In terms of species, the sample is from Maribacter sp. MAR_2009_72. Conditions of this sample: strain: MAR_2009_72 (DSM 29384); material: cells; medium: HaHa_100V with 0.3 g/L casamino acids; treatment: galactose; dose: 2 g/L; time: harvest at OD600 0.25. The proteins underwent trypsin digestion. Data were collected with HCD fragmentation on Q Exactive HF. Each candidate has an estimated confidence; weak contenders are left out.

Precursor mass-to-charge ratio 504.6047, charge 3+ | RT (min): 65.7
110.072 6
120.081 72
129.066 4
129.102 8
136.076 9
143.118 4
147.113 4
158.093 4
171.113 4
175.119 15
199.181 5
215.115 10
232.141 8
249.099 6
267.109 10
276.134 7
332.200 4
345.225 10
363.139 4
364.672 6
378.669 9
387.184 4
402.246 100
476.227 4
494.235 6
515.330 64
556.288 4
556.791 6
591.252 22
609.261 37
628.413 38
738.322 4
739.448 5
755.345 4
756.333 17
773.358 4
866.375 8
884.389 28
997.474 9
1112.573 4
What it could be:
- EHGGLDFQLLGIGR | firm, 99%
Modified residues: none
Monoisotopic mass: 1510.7892 Da
Error: +2.0 ppm
Explained intensity: 89%
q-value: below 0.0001
Neutral mass: 1510.792 Da
Fragment ions: 110.07: imm(H) | 120.08: imm(F) | 143.12: int. GL-CO | 158.09: y(1)-NH3+ | 171.11: int. GL | 175.12: y(1)+ | 215.12: y(2)-NH3+ | 232.14: y(2)+ | 249.10: b(2)-H2O+ | 267.11: b(2)+ | 276.13: int. FQ | 345.23: y(3)+ | 363.14: b(4)-H2O+ | 378.67: b(7)++ | 402.25: y(4)+ | 476.23: b(5)-H2O+ | 494.24: b(5)+ | 515.33: y(5)+ | 591.25: b(6)-H2O+ | 609.26: b(6)+ | 628.41: y(6)+ | 738.32: b(7)-H2O+ | 739.45: y(7)-NH3+ | 756.33: b(7)+ | 866.38: b(8)-H2O+ | 884.39: b(8)+ | 997.47: b(9)+